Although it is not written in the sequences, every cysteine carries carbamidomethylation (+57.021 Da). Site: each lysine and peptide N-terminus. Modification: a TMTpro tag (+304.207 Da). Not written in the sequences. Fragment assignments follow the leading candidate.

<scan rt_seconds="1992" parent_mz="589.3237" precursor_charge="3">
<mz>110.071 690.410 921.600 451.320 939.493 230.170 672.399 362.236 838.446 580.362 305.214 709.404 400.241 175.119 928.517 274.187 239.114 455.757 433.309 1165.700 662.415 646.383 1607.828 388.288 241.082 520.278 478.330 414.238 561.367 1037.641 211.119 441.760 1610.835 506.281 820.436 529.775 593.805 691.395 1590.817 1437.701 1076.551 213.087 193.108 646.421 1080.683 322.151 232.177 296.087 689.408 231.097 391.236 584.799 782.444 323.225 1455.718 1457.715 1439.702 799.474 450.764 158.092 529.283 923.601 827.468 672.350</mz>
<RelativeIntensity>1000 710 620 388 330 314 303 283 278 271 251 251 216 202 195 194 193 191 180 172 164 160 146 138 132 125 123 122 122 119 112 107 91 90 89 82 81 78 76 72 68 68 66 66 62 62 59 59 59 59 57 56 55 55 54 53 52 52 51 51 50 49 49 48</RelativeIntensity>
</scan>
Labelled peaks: y1 at 451.320, y2 at 580.362, y3 at 709.404, y4 at 838.446, y5 at 939.493, y6 at 1076.551, b1 at 362.236, b4 at 690.410, b5 at 827.468, b5^2 at 414.238, b6 at 928.517, b7^2 at 529.283, b8^2 at 593.805, y3-H2O at 691.395, y4-H2O at 820.436, y6-H2O^2 at 529.775, b4-H2O at 672.399, b6-H2O^2 at 455.757, b7-H2O^2 at 520.278, b8-H2O^2 at 584.799, a2 at 433.309, a3 at 561.367, a4 at 662.415, a5 at 799.474, internal TH-CO at 211.119, internal TE-H2O at 213.087, internal TE at 231.097, internal TH at 239.114, immonium H at 110.071, tag ion at 305.214
Match: GVQTHTEEEK [secure]
Modifications: only the fixed ones | Chemical formula: C63[13C]14H126N16[15N]4O26 | Bond coverage: 7 of 9 | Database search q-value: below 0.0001 | Protein match: Follistatin-related protein 1 (Fstl1, Q62356) | Position in protein: 272-281

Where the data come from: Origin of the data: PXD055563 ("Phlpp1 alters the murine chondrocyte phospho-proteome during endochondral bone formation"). The biological source of the sample is Mus musculus. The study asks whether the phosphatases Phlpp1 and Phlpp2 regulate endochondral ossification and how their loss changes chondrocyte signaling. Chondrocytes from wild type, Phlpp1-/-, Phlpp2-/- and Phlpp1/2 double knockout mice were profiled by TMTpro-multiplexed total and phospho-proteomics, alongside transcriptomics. Sample conditions: material: chondrocytes; extract: total protein (unenriched); fraction: 06. Digestion protease: trypsin. These spectra were measured on Orbitrap Fusion Lumos.